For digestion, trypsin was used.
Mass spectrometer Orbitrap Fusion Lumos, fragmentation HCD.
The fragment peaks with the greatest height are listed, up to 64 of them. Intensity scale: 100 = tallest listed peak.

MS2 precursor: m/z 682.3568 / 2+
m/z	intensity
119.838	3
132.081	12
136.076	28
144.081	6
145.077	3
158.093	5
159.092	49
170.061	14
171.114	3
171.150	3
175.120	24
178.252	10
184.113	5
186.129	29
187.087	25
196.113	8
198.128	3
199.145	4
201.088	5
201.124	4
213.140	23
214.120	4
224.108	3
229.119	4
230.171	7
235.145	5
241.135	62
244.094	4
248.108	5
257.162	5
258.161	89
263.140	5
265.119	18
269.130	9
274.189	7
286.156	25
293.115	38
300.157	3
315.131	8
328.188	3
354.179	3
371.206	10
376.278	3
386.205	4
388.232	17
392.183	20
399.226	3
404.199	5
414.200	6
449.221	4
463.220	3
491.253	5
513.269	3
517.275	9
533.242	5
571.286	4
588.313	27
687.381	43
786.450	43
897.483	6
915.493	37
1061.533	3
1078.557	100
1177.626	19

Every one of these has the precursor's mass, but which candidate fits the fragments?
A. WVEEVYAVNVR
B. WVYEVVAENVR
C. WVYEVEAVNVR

Answer B: WVYEVVAENVR. For the b and y ions, the match counts are 6 for A, 12 for B and 10 for C.

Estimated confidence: almost certain, 99%
Ions assigned:
m/z 1078.557: y9
m/z 258.161: a2
m/z 159.092: immonium W
m/z 687.381: y6
m/z 786.450: y7
m/z 293.115: internal-YE
m/z 915.493: y8
m/z 136.076: immonium Y
m/z 588.313: y5
m/z 286.156: b2
m/z 175.120: y1
m/z 392.183: internal-VYE
m/z 1177.626: y10
m/z 265.119: internal-YE-CO
m/z 388.232: y3
m/z 371.206: y3-NH3
m/z 517.275: y4
m/z 315.131: internal-AEN
m/z 274.189: y2
m/z 897.483: y8-H2O
m/z 414.200: internal-VAEN
m/z 235.145: internal-VY-CO
m/z 491.253: internal-VYEV
m/z 158.093: y1-NH3
m/z 257.162: y2-NH3
m/z 263.140: internal-VY
m/z 201.088: internal-AE
m/z 201.124: internal-EV-CO
m/z 229.119: internal-EV
m/z 244.094: internal-EN
m/z 214.120: internal-NV
m/z 571.286: y5-NH3
m/z 449.221: b3
m/z 199.145: internal-VV
m/z 171.114: internal-VA
m/z 300.157: internal-VAE
m/z 171.150: internal-VV-CO
m/z 328.188: internal-EVV
m/z 1061.533: y9-NH3
m/z 399.226: internal-EVVA